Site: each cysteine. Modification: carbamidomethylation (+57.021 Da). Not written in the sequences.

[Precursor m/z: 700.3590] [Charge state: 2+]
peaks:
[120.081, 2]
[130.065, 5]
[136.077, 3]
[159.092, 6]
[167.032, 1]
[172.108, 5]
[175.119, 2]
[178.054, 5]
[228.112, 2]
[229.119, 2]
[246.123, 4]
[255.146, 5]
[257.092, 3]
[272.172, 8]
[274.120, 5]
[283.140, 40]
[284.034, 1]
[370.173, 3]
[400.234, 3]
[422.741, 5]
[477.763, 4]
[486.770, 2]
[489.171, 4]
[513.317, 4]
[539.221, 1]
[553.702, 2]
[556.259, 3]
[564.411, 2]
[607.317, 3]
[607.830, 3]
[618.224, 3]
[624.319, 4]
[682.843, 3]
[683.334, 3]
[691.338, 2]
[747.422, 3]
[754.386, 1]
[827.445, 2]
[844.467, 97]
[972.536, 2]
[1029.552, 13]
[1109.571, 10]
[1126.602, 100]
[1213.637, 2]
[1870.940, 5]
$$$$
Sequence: WSPGQPSFLQPR
Certainty: confident
Alternatives: none found
Modifications: none; Molecular formula: C65H94N18O17; Calculated mass: 1398.7044 Da; Precursor mass error: -0.7 ppm; Intensity explained: 85%; Bond coverage: 10 of 11; Protein's organism: Homo sapiens; Measured neutral mass: 1398.703 Da
Identified fragments: 175.119 is y1; 272.172 is y2; 400.234 is y3; 513.317 is y4; 747.422 is y6; 844.467 is y7; 422.741 is y7²⁺; 972.536 is y8; 486.770 is y8²⁺; 1029.552 is y9; 1126.602 is y10; 1213.637 is y11; 607.317 is y11²⁺; 274.120 is b2; 556.259 is b5; 255.146 is y2-NH3; 827.445 is y7-NH3; 477.763 is y8-H2O²⁺; 1109.571 is y10-NH3; 539.221 is b5-NH3; 246.123 is a2; 283.140 is internal-PGQ; 370.173 is internal-SPGQ; 120.081 is immonium F; 159.092 is immonium W

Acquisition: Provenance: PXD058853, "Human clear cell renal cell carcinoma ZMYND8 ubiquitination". organism=Homo sapiens. Recorded for this sample: strain: HEK293T; material: cell lysate immunoprecipitate; genotype: overexpression of tagged ZMYND8, ubiquitin and SPOP. The digesting enzyme was trypsin. The instrument was LTQ Orbitrap Elite. Fragment peaks have been charge-reduced to 1+ wherever their charge could be determined.